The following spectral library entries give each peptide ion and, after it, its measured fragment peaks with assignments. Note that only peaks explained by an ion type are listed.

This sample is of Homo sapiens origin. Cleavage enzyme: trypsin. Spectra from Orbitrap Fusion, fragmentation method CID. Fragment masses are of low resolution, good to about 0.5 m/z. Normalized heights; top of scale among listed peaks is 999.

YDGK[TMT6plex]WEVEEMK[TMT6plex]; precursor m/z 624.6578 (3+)
376.2	887	y1
377.3	293	y1 M+1
507.3	999	y2
508.2	385	y2 M+1
554.4	714	b7++
636.3	558	y3
683.6	689	b9++
693.3	411	b4
749.1	480	b10++
765.3	764	y4
864.5	411	y5
Certainty: secure

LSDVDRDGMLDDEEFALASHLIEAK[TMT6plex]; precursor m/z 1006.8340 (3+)
376.2	348	y1
447.2	411	y2
576.2	448	y3
689.3	918	y4
690.3	302	y4 M+1
802.5	593	y5
830.3	490	y20+++ or a8
844.0	255	y13++
858.1	226	b23+++ or b8
895.8	238	b16-H2O++ or y22-H2O+++
901.7	777	y14++ or y22+++
939.5	340	y6
971.4	251	b9-H2O
989.4	282	b9
1015.4	269	y16++
1026.4	368	y7
1081.3	228	y17++
1097.5	262	y8
1109.4	460	y18++ or b20++
1156.7	308	b21-H2O++
1157.9	290	y19-H2O++
1165.6	999	b21++
1217.4	330	b11
1222.0	437	b22++
1286.6	632	b23++
1322.3	291	b24++
Certainty: secure